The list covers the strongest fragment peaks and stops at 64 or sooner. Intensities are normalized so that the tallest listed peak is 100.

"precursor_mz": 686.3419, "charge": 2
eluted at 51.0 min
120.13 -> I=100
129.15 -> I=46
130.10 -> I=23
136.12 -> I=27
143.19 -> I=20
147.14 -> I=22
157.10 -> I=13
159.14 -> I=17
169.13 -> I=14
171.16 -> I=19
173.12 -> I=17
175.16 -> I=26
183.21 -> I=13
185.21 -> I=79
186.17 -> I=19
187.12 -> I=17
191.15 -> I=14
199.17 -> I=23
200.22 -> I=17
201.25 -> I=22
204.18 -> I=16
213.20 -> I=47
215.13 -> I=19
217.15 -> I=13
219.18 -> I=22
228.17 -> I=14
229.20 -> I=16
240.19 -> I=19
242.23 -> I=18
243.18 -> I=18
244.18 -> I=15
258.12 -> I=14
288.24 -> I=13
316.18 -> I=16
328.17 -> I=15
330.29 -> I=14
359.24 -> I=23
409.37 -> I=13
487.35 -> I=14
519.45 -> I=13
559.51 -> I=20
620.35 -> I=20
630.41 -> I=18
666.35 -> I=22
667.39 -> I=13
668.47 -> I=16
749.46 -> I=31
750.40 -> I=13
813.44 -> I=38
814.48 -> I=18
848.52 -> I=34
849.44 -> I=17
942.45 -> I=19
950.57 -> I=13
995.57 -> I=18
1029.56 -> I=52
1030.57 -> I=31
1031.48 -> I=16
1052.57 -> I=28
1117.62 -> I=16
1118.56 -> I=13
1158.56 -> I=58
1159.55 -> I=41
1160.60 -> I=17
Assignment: ATFGFVETDSIGK
Confidence in the match: firm, 99%
Mods: none | Theoretical neutral mass: 1370.6718 Da | Explained intensity: 27% | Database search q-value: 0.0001 | From protein: Tryptophan--tRNA ligase, cytoplasmic (A0A913XCH3) | Species: Exaiptasia diaphana | Observed mass: 1370.669 Da | Residues the ladder does not order: A1-T2, D9-I11
Explained peaks:
  120.13 imm. F
  129.15 y_1-18
  147.14 y_1
  173.12 b_2
  204.18 y_2
  359.24 b_4-18
  519.45 y_5
  620.35 y_6
  749.46 y_7
  750.40 y_7 isotope
  848.52 y_8
  849.44 y_8 isotope
  995.57 y_9
  1052.57 y_10

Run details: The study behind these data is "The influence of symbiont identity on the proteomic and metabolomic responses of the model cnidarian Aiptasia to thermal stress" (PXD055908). The sample was sourced from Exaiptasia diaphana. Experimental condition: material: host tissue fraction (symbionts removed). Protease used: trypsin. Data were collected with HCD fragmentation on Orbitrap Fusion Lumos. The fragment scans are low resolution (about ±0.5 m/z).